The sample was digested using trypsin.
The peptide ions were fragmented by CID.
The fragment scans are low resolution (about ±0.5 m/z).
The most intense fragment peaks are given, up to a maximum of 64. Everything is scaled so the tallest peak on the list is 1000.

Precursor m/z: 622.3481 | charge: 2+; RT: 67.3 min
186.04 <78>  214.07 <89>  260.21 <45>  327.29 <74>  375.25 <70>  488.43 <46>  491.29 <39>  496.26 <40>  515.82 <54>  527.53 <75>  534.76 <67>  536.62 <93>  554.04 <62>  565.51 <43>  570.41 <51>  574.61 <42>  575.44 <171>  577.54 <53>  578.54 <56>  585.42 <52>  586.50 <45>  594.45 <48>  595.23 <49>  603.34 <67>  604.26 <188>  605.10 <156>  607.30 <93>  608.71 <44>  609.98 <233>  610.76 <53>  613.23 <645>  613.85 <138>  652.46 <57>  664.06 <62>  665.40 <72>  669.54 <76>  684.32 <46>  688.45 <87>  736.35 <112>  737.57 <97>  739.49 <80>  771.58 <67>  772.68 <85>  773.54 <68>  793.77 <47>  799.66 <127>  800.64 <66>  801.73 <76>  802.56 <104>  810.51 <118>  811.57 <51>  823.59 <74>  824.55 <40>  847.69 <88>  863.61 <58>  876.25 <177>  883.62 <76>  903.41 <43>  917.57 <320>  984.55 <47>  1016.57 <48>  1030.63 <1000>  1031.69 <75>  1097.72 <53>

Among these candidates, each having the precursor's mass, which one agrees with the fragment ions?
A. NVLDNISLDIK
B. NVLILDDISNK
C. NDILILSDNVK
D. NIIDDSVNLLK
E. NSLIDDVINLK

A
Looking at matched b and y ions, we get 15 for A, 7 for B, 2 for C, 7 for D and 5 for E.

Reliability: 0.98
Explained peaks: b2 214.07 | y2 260.21 | b3 327.29 | y3 375.25 | y4 488.43 | y9(2+) 515.82 | y10(2+) 565.51 | y5 575.44 | p-H2O(2+) 613.23 | b6-NH3 652.46 | b6 669.54 | y6 688.45 | b7-NH3 739.49 | y7 802.56 | y8 917.57 | b9 984.55 | y9 1030.63 | y9+i 1031.69 | b10 1097.72